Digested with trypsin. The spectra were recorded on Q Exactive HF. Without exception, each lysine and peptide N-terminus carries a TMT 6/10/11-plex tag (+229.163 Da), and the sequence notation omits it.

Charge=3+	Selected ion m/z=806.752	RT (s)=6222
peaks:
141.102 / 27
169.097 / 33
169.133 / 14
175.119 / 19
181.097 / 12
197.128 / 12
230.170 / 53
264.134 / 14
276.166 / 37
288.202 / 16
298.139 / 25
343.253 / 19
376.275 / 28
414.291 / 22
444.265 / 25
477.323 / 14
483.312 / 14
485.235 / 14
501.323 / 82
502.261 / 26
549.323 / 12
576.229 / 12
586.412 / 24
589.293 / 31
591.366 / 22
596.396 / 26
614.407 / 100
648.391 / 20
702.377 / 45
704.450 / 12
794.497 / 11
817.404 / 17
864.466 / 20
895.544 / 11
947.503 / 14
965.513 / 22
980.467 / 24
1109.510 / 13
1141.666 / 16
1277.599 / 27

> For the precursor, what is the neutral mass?
A neutral mass of 2417.234 Da follows from (m/z − 1.00728) × 3.

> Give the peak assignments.
175.12 y_1, 276.17 y_2, 502.26 y_4, 589.29 y_5, 702.38 y_6, 817.40 y_7, 980.47 y_8, 1109.51 y_9, 1277.60 y_11, 343.25 b_1, 414.29 b_2, 501.32 b_3, 614.41 b_4, 1141.67 b_9, 485.24 y_4-17, 483.31 b_3-18, 596.40 b_4-18, 794.50 b_6-18, 895.54 b_7-18, 586.41 a_4, 141.10 int. PA-28, 169.10 int. PA, 298.14 int. PAE, 576.23 int. PAEYD, 230.17 tag ion

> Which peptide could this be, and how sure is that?
LASLPTTLDPAEYDISPETR - 99%
Another precursor seems to contribute: FTAVTDTPVLLQAQLNTK [z=3] - 376.28 y_1, 477.32 y_2, 549.32 b_3, 591.37 y_3, 648.39 b_4, 704.45 y_4, 864.47 b_6, 965.51 b_7